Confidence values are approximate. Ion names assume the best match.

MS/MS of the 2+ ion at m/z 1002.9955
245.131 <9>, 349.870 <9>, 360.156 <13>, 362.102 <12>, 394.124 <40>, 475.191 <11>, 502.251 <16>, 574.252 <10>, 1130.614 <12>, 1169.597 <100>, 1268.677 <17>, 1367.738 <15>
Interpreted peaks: 245.131 internal ML, 360.156 internal DML, 362.102 internal DDM, 394.124 b3, 502.251 y4, 1169.597 y10, 1268.677 y11, 1367.738 y12
Putative peptide: YDDMLVVPIIENTPEEK
Assignment confidence: 0.90
Precursor error: +0.1 ppm
Share of listed intensity explained: 84%
Bond coverage: 5 of 16
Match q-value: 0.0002
From protein: Methylthioribulose-1-phosphate dehydratase (Apip, Q9WVQ5)
Protein positions: 154-170
Species: Mus musculus
Residues whose order the peaks leave open: Y1-D3, M4-L5, P8-T13, P14-K17

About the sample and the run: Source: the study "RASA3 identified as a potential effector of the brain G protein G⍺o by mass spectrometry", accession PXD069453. The sample was obtained from Mus musculus. The enzyme used for digestion was trypsin. Which instrument? Q Exactive Plus.